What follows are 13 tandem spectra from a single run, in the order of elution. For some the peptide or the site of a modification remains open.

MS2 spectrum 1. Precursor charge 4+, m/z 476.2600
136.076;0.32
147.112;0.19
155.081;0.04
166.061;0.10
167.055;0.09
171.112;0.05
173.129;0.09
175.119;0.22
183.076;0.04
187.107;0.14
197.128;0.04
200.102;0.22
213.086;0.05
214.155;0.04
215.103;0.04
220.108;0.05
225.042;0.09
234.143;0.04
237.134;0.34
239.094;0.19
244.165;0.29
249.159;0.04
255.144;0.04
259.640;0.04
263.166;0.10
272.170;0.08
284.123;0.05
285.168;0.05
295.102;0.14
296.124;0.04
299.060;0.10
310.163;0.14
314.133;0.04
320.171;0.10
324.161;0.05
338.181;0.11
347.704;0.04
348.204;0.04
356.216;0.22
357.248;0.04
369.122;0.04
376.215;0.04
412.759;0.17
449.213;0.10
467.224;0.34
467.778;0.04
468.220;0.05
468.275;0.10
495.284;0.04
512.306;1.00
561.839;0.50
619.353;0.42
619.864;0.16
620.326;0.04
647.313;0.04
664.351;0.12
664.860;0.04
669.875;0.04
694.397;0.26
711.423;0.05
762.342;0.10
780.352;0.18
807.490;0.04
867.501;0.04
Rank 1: VHTEPTDVAQLPSRVPR
Certainty: high, 99%
Fragment annotation:
- y1, 175.119
- y2, 272.170
- y6, 711.423
- y6++, 356.216
- y7++, 412.759
- y9++, 512.306
- y10++, 561.839
- y11++, 619.353
- y12++, 669.875
- b2, 237.134
- b3, 338.181
- b4, 467.224
- b7, 780.352
- y2-NH3, 255.144
- y6-NH3, 694.397
- y6-NH3++, 347.704
- y7-NH3, 807.490
- y8-H2O++, 467.778
- y8-NH3++, 468.275
- b3-H2O, 320.171
- b4-H2O, 449.213
- b6-H2O, 647.313
- b6-H2O++, 324.161
- b7-H2O, 762.342
- internal-VA, 171.112
- internal-DV-CO, 187.107
- internal-VP, 197.128
- internal-AQ, 200.102
- internal-DV, 215.103
- internal-PTD-H2O, 296.124
- internal-PTD, 314.133

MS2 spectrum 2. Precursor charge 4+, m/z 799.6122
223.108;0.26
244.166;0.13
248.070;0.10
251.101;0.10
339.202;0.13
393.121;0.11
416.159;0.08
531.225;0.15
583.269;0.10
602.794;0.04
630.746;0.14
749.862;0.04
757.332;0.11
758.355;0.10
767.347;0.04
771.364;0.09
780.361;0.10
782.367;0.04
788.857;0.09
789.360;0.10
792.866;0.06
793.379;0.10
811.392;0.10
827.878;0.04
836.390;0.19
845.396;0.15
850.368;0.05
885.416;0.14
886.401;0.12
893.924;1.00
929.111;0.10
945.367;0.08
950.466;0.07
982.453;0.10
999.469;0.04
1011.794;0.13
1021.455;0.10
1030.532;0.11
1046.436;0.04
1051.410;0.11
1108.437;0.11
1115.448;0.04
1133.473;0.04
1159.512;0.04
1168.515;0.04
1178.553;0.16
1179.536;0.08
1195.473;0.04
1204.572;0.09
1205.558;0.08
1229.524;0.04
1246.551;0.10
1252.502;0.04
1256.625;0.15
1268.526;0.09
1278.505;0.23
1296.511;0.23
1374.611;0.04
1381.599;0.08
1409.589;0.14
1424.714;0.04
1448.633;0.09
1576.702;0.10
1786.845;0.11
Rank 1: YSC[+57.0215]PREEEGSTIPIQEDYRKPEPAC[+57.0215]SP
Certainty: high, 99%
Fragment annotation:
- y5, 531.225
- y7, 757.332
- y8, 885.416
- y10, 1204.572
- y10++, 602.794
- y12, 1448.633
- y13, 1576.702
- y13++, 788.857
- y14++, 845.396
- y15, 1786.845
- y15++, 893.924
- y16++, 950.466
- y24+++, 929.111
- y25+++, 982.453
- b2, 251.101
- b8, 1051.410
- b9, 1108.437
- b10, 1195.473
- b11, 1296.511
- b12, 1409.589
- y4-H2O, 416.159
- y14-H2O++, 836.390
- b3-H2O, 393.121
- b11-H2O, 1278.505
- a2, 223.108
- a11, 1268.526
- a12, 1381.599
- internal-SC[+57.0215], 248.070
- internal-PIQ, 339.202
- internal-PIQED, 583.269
- y13++ iso1, 789.360

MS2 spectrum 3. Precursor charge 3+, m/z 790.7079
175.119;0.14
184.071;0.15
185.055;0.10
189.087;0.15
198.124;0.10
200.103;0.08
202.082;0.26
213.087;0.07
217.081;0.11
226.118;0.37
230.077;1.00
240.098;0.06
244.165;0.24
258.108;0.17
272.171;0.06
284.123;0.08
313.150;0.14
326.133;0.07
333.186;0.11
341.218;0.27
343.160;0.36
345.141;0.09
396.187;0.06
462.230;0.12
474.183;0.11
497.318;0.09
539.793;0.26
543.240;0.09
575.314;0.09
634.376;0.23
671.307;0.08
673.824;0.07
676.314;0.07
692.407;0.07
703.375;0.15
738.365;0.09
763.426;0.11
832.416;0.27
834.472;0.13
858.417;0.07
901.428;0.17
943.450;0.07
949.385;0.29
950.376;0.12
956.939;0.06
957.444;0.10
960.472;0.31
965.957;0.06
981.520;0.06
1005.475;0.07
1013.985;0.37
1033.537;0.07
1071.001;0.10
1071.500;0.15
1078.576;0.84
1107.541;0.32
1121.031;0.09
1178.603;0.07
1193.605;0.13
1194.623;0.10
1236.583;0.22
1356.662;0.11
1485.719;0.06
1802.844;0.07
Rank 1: NDIPQSTEQYDPFAEHRPPK with an M+1 precursor
Certainty: fairly high, 90%
Fragment annotation:
- y2, 244.165
- y3, 341.218
- y4, 497.318
- y5, 634.376
- y6, 763.426
- y8, 981.520
- y9, 1078.576
- y9++, 539.793
- y10, 1193.605
- y11, 1356.662
- y15++, 901.428
- y17++, 1013.985
- b2, 230.077
- b3, 343.160
- y16-NH3++, 956.939
- y17-NH3++, 1005.475
- b3-NH3, 326.133
- a2, 202.082
- internal-ST, 189.087
- internal-PQ-CO, 198.124
- internal-DP, 213.087
- internal-PQ, 226.118
- internal-EQ-H2O, 240.098
- internal-EQ, 258.108
- internal-PQS, 313.150
- internal-PQSTE, 543.240
- internal-PFAEHR, 738.365
- y16-NH3++ iso1, 957.444

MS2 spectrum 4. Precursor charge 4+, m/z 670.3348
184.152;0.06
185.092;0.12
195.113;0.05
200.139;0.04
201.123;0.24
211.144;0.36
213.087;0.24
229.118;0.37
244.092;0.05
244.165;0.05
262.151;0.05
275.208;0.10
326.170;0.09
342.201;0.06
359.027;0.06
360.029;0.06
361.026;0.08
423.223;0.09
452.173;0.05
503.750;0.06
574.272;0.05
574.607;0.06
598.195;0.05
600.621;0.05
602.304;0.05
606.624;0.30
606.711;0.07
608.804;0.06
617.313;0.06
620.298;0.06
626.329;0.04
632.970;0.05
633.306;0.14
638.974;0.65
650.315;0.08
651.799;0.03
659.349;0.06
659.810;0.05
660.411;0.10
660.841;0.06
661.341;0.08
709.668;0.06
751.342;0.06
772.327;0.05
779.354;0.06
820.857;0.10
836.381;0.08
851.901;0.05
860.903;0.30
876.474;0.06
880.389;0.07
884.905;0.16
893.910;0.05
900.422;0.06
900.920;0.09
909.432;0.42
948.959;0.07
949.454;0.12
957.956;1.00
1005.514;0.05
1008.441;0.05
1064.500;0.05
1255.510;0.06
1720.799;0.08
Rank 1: LDIPIPDPPPKDDEMETDKQEKK
Certainty: high, 99%
Fragment annotation:
- y2, 275.208
- y7, 876.474
- y8, 1005.514
- y10++, 633.306
- y14, 1720.799
- y14++, 860.903
- y14+++, 574.272
- y15++, 909.432
- y15+++, 606.624
- y16++, 957.956
- y16+++, 638.974
- y18+++, 709.668
- b2, 229.118
- b3, 342.201
- y14-H2O++, 851.901
- y15-H2O++, 900.422
- y15-NH3++, 900.920
- y16-H2O++, 948.959
- y16-NH3++, 949.454
- a2, 201.123
- internal-PD-CO, 185.092
- internal-PP, 195.113
- internal-IP, 211.144
- internal-PD, 213.087
- internal-DIP, 326.170
- internal-PIPD, 423.223
- internal-PPPKDD, 650.315
- y14+++ iso1, 574.607

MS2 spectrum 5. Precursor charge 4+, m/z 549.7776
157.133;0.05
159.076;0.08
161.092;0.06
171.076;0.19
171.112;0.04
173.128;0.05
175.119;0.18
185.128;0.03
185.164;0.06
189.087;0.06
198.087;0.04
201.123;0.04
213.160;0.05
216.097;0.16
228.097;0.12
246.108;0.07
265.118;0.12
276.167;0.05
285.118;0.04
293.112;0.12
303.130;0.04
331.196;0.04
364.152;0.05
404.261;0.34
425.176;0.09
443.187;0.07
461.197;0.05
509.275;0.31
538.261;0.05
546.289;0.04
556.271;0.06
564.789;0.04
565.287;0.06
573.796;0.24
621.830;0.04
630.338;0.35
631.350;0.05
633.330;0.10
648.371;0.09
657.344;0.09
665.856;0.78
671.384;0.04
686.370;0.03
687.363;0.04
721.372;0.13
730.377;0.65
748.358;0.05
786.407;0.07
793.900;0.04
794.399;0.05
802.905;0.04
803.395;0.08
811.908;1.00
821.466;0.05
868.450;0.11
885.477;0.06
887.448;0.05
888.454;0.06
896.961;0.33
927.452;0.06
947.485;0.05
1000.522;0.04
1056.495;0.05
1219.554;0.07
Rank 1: SGASTGIYEALELRDNDKTR
Certainty: high, 99%
Fragment annotation:
- y1, 175.119
- y2, 276.167
- y3, 404.261
- y5, 633.330
- y6, 748.358
- y8++, 509.275
- y9++, 573.796
- y10++, 630.338
- y11++, 665.856
- y12++, 730.377
- y13++, 811.908
- y14++, 868.450
- y15++, 896.961
- y16++, 947.485
- b3, 216.097
- b4, 303.130
- b6, 461.197
- y8-NH3, 1000.522
- y9-H2O++, 564.789
- y9-NH3++, 565.287
- y10-NH3++, 621.830
- y11-NH3++, 657.344
- y12-H2O++, 721.372
- y13-H2O++, 802.905
- y13-NH3++, 803.395
- y15-NH3++, 888.454
- b3-H2O, 198.087
- b4-H2O, 285.118
- b6-H2O, 443.187
- b7-H2O, 556.271
- internal-AL-CO, 157.133
- internal-AS, 159.076
- internal-ST-CO, 161.092
- internal-ST-H2O, 171.076
- internal-GI, 171.112
- internal-AL, 185.128
- internal-ST, 189.087
- internal-STG-H2O, 228.097
- internal-STG, 246.108
- internal-YE-CO, 265.118
- internal-YE, 293.112
- internal-YEA, 364.152

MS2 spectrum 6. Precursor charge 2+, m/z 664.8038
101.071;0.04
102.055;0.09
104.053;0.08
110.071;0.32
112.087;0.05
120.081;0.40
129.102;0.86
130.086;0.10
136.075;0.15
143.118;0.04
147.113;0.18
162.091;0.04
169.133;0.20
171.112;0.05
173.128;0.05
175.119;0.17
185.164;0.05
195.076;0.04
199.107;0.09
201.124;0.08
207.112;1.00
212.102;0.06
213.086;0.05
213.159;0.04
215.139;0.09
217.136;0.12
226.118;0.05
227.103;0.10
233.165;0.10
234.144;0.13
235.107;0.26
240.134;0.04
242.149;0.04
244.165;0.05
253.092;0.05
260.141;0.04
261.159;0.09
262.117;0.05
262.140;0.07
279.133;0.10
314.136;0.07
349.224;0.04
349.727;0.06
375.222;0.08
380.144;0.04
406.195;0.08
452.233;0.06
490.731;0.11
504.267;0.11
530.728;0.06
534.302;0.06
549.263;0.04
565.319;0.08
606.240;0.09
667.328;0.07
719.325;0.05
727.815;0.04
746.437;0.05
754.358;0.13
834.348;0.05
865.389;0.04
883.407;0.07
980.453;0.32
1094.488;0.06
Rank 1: SFNPESYELDK
Certainty: high, 99%
Fragment annotation:
- y1, 147.113
- y2, 262.140
- y3, 375.222
- y4, 504.267
- y5, 667.328
- y6, 754.358
- y7, 883.407
- y8, 980.453
- y8++, 490.731
- y9, 1094.488
- b2, 235.107
- y1-H2O, 129.102
- y1-NH3, 130.086
- y7-H2O, 865.389
- a2, 207.112
- internal-PE-CO, 199.107
- internal-NP, 212.102
- internal-PE, 227.103
- internal-FN, 262.117
- internal-PES, 314.136
- internal-ESY, 380.144
- internal-YEL, 406.195
- internal-PESYE, 606.240
- internal-PESYEL, 719.325
- immonium E, 102.055
- immonium F, 120.081
- immonium Y, 136.075

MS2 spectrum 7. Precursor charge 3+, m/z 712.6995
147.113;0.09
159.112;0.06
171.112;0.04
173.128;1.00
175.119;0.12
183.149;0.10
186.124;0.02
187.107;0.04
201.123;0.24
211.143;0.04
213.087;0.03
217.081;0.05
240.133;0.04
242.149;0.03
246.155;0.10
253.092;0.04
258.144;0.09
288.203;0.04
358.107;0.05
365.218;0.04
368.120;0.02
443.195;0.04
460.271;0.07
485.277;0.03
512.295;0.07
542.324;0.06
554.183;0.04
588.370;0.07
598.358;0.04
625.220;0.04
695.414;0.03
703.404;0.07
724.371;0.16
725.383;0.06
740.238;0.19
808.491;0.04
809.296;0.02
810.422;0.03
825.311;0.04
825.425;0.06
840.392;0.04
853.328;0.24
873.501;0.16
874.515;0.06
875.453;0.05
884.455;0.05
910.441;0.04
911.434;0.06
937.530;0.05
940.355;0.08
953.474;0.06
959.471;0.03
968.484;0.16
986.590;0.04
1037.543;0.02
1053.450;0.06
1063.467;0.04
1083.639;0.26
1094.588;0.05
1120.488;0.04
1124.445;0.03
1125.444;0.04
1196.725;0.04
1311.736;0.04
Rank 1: TVGEGEDHDIPIGIDKALEK
Certainty: high, 99%
Fragment annotation:
- y1, 147.113
- y4, 460.271
- y5, 588.370
- y6, 703.404
- y8, 873.501
- y9, 986.590
- y10, 1083.639
- y10++, 542.324
- y11, 1196.725
- y12, 1311.736
- y16++, 875.453
- y18++, 968.484
- b2, 201.123
- b3, 258.144
- b9, 940.355
- b10, 1053.450
- y9-NH3++, 485.277
- y18-H2O++, 959.471
- b3-H2O, 240.133
- a2, 173.128
- internal-IG, 171.112
- internal-IP-CO, 183.149
- internal-IP, 211.143
- internal-DH, 253.092
- internal-DHD, 368.120

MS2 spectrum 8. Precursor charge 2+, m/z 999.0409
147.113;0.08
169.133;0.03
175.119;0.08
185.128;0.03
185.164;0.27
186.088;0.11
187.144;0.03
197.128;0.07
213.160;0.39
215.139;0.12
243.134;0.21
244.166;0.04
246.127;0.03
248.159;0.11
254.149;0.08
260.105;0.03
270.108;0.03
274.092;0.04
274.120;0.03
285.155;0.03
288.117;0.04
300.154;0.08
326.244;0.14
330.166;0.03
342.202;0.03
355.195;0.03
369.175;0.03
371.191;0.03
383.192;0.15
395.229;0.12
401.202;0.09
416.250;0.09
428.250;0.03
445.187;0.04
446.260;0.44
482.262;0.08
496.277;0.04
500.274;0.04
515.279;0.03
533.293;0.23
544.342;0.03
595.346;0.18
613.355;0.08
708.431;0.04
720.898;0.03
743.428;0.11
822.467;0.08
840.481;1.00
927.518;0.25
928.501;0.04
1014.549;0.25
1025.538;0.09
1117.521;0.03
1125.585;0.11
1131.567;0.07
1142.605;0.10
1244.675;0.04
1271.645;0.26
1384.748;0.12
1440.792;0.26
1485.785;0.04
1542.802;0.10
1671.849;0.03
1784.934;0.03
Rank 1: LVLEGTIEQSSPPLSPTTK
Certainty: high, 99%
Fragment annotation:
- y1, 147.113
- y2, 248.159
- y4, 446.260
- y5, 533.293
- y7, 743.428
- y8, 840.481
- y9, 927.518
- y10, 1014.549
- y11, 1142.605
- y12, 1271.645
- y13, 1384.748
- y14, 1485.785
- y15, 1542.802
- y16, 1671.849
- y17, 1784.934
- b2, 213.160
- b3, 326.244
- b6, 613.355
- y4-H2O, 428.250
- y5-H2O, 515.279
- y8-H2O, 822.467
- y11-NH3, 1125.585
- b6-H2O, 595.346
- b7-H2O, 708.431
- a2, 185.164
- internal-TI-CO, 187.144
- internal-TI-H2O, 197.128
- internal-TI, 215.139
- internal-LE, 243.134
- internal-EGT-H2O, 270.108
- internal-EGT, 288.117
- internal-LEG, 300.154
- internal-VLE, 342.202
- internal-SSPP, 369.175
- internal-IEQ, 371.191
- internal-SPPL, 395.229
- internal-LEGT, 401.202
- internal-PLSPT, 496.277

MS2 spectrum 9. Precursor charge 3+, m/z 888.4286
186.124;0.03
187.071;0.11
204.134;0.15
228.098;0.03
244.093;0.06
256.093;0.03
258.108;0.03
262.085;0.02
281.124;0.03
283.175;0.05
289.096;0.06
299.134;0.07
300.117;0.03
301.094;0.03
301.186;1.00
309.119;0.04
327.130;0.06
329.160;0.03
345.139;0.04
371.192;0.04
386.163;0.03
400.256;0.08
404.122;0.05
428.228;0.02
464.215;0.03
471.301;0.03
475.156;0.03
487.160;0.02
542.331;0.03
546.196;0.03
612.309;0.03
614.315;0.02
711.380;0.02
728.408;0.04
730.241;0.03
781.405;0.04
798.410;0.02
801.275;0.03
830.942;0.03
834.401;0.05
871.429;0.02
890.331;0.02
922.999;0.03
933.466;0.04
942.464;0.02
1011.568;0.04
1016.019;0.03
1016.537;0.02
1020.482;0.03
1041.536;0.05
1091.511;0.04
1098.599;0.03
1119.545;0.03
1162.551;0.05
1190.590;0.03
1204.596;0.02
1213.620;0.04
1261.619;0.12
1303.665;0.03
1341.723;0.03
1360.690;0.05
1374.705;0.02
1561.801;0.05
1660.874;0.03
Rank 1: ADGTC[+57.0215]QDAAIVGYKDSPSVWAAVPGK
Certainty: high, 99%
Fragment annotation:
- y2, 204.134
- y3, 301.186
- y4, 400.256
- y6, 542.331
- y7, 728.408
- y10, 1011.568
- y11, 1098.599
- y12, 1213.620
- y13, 1341.723
- y15, 1561.801
- y15++, 781.405
- y16, 1660.874
- y16++, 830.942
- y18++, 922.999
- b2, 187.071
- b3, 244.093
- b4, 345.139
- b9, 890.331
- y2-H2O, 186.124
- y3-H2O, 283.175
- y7-NH3, 711.380
- b4-H2O, 327.130
- b5-H2O, 487.160
- b7-H2O, 730.241
- b8-H2O, 801.275
- internal-DAA, 258.108
- internal-TC[+57.0215], 262.085
- internal-C[+57.0215]Q, 289.096
- internal-DSP, 300.117
- internal-WAA, 329.160
- internal-DAAI, 371.192
- internal-C[+57.0215]QD, 404.122
- internal-VWAA, 428.228
- internal-GYKD, 464.215

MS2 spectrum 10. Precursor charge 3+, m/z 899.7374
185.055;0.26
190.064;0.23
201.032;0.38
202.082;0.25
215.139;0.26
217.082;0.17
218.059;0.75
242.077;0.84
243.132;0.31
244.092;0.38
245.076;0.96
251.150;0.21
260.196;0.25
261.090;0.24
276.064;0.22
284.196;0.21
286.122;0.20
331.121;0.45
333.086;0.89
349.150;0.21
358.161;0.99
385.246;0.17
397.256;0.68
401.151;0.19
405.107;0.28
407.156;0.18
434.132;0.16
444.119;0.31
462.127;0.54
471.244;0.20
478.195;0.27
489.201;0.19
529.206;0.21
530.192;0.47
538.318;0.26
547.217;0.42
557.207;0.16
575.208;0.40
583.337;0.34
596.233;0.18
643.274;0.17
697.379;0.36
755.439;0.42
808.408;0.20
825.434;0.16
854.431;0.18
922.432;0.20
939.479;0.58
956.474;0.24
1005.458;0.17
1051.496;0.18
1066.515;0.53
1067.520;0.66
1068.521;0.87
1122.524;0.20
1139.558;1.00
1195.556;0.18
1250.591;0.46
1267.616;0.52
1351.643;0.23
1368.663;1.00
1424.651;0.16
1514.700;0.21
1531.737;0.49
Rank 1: GC[+57.0215]DELIFSNEYTQAENQNWHLK with an M+1 precursor
Certainty: medium, 75%
Next best: GC[+57.0215]DELIFSN[+0.9840]EYTQAENQNWHLK (very low, 15%)
The extra dalton could be deamidation or an isotope peak.
Fragment annotation, assuming the first:
- y2, 260.196
- y3, 397.256
- y4, 583.337
- y5, 697.379
- y6, 825.434
- y7, 939.479
- y8, 1068.521
- y9, 1139.558
- y10, 1267.616
- y11, 1368.663
- y12, 1531.737
- b2, 218.059
- b3, 333.086
- b4, 462.127
- b5, 575.208
- y6-NH3, 808.408
- y8-NH3, 1051.496
- y9-NH3, 1122.524
- y10-NH3, 1250.591
- y11-NH3, 1351.643
- y12-NH3, 1514.700
- b4-H2O, 444.119
- b5-H2O, 557.207
- a2, 190.064
- a4, 434.132
- a5, 547.217
- internal-SN, 202.082
- internal-EL-CO, 215.139
- internal-DE-CO, 217.082
- internal-EL, 243.132
- internal-NE, 244.092
- internal-DE, 245.076
- internal-HL, 251.150
- internal-C[+57.0215]D, 276.064
- internal-FSN, 349.150
- internal-DEL, 358.161
- internal-C[+57.0215]DE, 405.107
- internal-NEY, 407.156
- internal-DELI, 471.244
- internal-FSNE, 478.195

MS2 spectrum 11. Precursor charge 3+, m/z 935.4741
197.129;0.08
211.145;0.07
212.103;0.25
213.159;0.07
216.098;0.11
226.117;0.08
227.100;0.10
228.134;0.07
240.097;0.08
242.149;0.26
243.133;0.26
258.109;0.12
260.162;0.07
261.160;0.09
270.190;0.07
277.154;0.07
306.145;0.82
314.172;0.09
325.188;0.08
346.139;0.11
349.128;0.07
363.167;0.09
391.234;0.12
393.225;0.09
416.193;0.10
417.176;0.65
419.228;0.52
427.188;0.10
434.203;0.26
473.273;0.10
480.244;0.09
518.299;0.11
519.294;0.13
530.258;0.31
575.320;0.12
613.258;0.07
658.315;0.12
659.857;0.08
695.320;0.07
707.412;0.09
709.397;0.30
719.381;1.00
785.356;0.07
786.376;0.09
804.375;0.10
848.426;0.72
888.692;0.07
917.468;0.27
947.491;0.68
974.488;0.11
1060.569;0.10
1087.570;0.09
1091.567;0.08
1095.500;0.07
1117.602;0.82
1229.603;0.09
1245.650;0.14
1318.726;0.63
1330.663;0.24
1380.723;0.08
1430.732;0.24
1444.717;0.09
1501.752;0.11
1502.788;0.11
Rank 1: AAYLVGVSDPNSQAGQQGLVEPTQFAR with an M+1 precursor
Certainty: fairly high, 90%
Fragment annotation:
- y3, 393.225
- y6, 719.381
- y7, 848.426
- y8, 947.491
- y9, 1060.569
- y10, 1117.602
- y11, 1245.650
- y13, 1430.732
- y14, 1501.752
- b3, 306.145
- b4, 419.228
- b5, 518.299
- b6, 575.320
- a4, 391.234
- internal-PN, 212.103
- internal-LV, 213.159
- internal-SQ, 216.098
- internal-EP, 227.100
- internal-YL, 277.154

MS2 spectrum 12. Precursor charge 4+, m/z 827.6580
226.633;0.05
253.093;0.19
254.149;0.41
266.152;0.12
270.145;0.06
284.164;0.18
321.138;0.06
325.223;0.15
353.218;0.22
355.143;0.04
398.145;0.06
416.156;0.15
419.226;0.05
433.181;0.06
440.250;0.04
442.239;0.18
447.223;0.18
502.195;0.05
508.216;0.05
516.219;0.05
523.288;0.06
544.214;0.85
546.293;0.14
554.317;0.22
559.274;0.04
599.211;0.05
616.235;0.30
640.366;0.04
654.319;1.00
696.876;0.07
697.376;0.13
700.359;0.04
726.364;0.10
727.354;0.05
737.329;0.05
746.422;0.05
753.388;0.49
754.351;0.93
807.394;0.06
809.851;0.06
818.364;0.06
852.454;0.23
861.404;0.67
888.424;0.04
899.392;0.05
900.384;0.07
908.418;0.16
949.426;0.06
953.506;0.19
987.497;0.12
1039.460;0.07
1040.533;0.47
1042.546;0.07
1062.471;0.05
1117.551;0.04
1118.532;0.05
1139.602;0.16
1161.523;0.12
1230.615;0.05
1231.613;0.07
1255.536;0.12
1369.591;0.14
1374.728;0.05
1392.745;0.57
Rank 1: HDYQPLPGMSENPSVYVPGVVSTVVPDSAHK with an M+1 precursor
Certainty: fairly high, 90%
Fragment annotation:
- y4, 442.239
- y6, 654.319
- y7, 753.388
- y8, 852.454
- y9, 953.506
- y10, 1040.533
- y11, 1139.602
- y14, 1392.745
- y14++, 696.876
- b2, 253.093
- b3, 416.156
- b4, 544.214
- b5++, 321.138
- b6, 754.351
- b8, 908.418
- b9, 1039.460
- b11, 1255.536
- b12, 1369.591
- y14-H2O, 1374.728
- b3-H2O, 398.145
- b6-NH3, 737.329
- b15-NH3++, 818.364
- b16-H2O++, 899.392
- b17-NH3++, 949.426
- a4, 516.219
- internal-VPG, 254.149
- internal-VPGV, 353.218
- internal-PGVVS, 440.250
- internal-PSVY, 447.223
- internal-PGMSE, 502.195
- internal-PDSAH, 508.216
- internal-PSVYV, 546.293
- internal-PGMSEN, 616.235
- y14++ iso1, 697.376

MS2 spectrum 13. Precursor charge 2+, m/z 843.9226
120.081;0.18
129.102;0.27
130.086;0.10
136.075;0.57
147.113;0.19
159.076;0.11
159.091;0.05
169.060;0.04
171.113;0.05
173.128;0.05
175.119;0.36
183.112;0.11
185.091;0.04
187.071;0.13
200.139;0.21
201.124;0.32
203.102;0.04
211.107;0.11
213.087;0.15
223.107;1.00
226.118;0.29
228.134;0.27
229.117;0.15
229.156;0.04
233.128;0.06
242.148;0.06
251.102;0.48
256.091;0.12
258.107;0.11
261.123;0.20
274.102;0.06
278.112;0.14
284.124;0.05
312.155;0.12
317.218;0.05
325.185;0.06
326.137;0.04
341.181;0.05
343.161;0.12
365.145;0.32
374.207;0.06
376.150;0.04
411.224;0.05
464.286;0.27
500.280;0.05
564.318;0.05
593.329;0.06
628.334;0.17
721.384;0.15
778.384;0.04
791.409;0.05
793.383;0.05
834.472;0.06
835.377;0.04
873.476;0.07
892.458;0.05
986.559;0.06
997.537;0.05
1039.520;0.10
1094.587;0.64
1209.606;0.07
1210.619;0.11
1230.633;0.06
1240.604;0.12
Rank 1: SYNLDPYIQEFGIK
Certainty: high, 99%
Fragment annotation:
- y1, 147.113
- y3, 317.218
- y4, 464.286
- y5, 593.329
- y6, 721.384
- y7, 834.472
- y8, 997.537
- y9, 1094.587
- y10, 1209.606
- b2, 251.102
- b3, 365.145
- y1-H2O, 129.102
- y1-NH3, 130.086
- a2, 223.107
- internal-GI, 171.113
- internal-DP-CO, 185.091
- internal-NL-CO, 200.139
- internal-LD-CO, 201.124
- internal-DP, 213.087
- internal-NL, 228.134
- internal-LD, 229.117
- internal-PY-CO, 233.128
- internal-IQ, 242.148
- internal-QE, 258.107
- internal-PY, 261.123
- internal-YN, 278.112
- internal-NLD, 343.161
- internal-PYI, 374.207
- internal-DPY, 376.150
- immonium F, 120.081
- immonium Y, 136.075

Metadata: Taxon: Homo sapiens. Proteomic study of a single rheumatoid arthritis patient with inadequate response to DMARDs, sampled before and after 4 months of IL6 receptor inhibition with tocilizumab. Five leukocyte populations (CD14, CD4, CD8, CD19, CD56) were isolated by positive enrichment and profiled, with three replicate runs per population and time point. Recorded for this sample: clinical group: rheumatoid arthritis; material: CD4+ T cells; treatment: tocilizumab; time: 4 months; method: LC-MS/MS Q Exactive. MS/MS fragmentation: HCD.